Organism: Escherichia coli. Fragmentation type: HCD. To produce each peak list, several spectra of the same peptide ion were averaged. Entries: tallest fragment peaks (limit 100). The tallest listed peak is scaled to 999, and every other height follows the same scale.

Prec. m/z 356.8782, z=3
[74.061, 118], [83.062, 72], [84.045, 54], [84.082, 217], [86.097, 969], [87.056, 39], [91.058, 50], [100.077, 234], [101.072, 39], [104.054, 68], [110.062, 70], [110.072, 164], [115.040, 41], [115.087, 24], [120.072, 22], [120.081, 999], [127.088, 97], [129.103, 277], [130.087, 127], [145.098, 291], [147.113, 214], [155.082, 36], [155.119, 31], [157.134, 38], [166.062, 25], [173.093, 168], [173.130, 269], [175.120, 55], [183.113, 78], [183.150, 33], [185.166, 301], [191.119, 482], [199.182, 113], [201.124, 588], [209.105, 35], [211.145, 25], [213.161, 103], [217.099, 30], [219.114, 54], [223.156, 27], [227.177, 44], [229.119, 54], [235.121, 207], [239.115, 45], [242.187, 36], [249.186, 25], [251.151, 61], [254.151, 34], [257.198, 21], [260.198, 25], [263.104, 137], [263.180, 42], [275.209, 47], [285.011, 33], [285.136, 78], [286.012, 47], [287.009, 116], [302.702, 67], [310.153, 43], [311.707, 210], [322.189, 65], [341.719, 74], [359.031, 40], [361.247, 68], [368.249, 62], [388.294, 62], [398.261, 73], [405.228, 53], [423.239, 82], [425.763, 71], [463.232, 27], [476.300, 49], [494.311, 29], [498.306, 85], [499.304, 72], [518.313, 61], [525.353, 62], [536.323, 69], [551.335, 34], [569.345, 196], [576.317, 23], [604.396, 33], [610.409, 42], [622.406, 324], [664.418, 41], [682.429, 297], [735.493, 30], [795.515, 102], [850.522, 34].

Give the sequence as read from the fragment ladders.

With m/z 356.8782 and charge 3+, the precursor has a neutral mass of 1067.613 Da.

y series, C-terminal end first, starting from the mass of water plus a proton (19.018):
y1 147.113: +128.095 = K
y2 275.209: +128.096 = K
y3 388.294: +113.085 = L/I
y4 525.353: +137.059 = H
y5 622.406: +97.053 = P
y6 735.493: +113.087 = L/I
y7 850.522: +115.029 = D
Taking the last y ion from MH+ leaves 218.10 = possibly A + F (order not shown)

That gives {218.10}DLPHLKK; these steps do not settle the rest. L stands for leucine or isoleucine, which have the same mass.

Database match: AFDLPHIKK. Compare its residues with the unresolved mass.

218.10 Da is AF, whose residues add up to 218.106.
Calculated mass 1067.613 Da; observed 1067.613 Da.

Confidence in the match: 99%
Peak identities: 74.061 (y1++); 84.082 (imm(K-NH3)); 86.097 (imm(L/I)); 110.072 (imm(H)); 120.081 (imm(F)); 129.103 (y1-H2O); 130.087 (y1-NH3); 147.113 (y1); 183.150 (LP-CO internal); 191.119 (a2); 201.124 (DL-CO internal); 211.145 (LP internal); 219.114 (b2); 223.156 (HI-CO internal); 229.119 (DL internal); 235.121 (PH internal); 242.187 (IK internal); 251.151 (HI internal); 257.198 (y2-H2O); 263.104 (FD internal); 263.180 (y4++); 275.209 (y2); 311.707 (y5++); 368.249 (y6++); 388.294 (y3); 425.763 (y7++); 463.232 (DLPH internal); 476.300 (PHIK internal); 525.353 (y4); 622.406 (y5); 735.493 (y6); 850.522 (y7)